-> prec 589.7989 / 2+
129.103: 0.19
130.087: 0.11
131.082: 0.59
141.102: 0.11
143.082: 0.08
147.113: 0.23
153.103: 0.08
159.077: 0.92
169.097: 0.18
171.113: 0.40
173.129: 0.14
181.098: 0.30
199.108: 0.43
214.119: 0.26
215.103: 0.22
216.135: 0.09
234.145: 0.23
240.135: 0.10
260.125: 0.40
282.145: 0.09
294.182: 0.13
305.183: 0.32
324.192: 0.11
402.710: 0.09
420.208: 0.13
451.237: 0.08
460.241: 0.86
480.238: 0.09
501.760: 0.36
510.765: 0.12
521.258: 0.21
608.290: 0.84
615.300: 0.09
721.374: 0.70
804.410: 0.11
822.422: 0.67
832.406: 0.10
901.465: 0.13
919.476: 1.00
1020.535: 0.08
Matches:
* SATPTLSTDASK 99%
Monoisotopic mass: 1177.5826 Da | Backbone bonds with an ion: 10 of 11 | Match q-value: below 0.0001 | Protein: General transcription factor IIF subunit 1 (TfIIFalpha, Q05913) | Protein positions: 455-466 | Species: Drosophila melanogaster | Observed mass: 1177.583 Da
Fragment matches:
129.103: 0.19 y1-H2O
130.087: 0.11 y1-NH3
131.082: 0.59 a2
141.102: 0.11 unknown
143.082: 0.08 unknown
147.113: 0.23 y1
153.103: 0.08 unknown
159.077: 0.92 b2
169.097: 0.18 unknown
171.113: 0.40 TP-CO internal
173.129: 0.14 unknown
181.098: 0.30 TP-H2O internal
199.108: 0.43 TP internal
214.119: 0.26 unknown
215.103: 0.22 unknown
216.135: 0.09 y2-H2O
234.145: 0.23 y2
240.135: 0.10 unknown
260.125: 0.40 b3
282.145: 0.09 unknown
294.182: 0.13 unknown
305.183: 0.32 y3
324.192: 0.11 unknown
402.710: 0.09 y8-H2O++
420.208: 0.13 y4
451.237: 0.08 y9-H2O++
460.241: 0.86 y9++
480.238: 0.09 unknown
501.760: 0.36 y10-H2O++
510.765: 0.12 y10++
521.258: 0.21 y5
608.290: 0.84 y6
615.300: 0.09 PTLSTD internal
721.374: 0.70 y7
804.410: 0.11 y8-H2O
822.422: 0.67 y8
832.406: 0.10 unknown
901.465: 0.13 y9-H2O
919.476: 1.00 y9
1020.535: 0.08 unknown

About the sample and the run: This sample is of Drosophila melanogaster origin. Digestion: trypsin. Instrument: Q Exactive (fragmentation by HCD).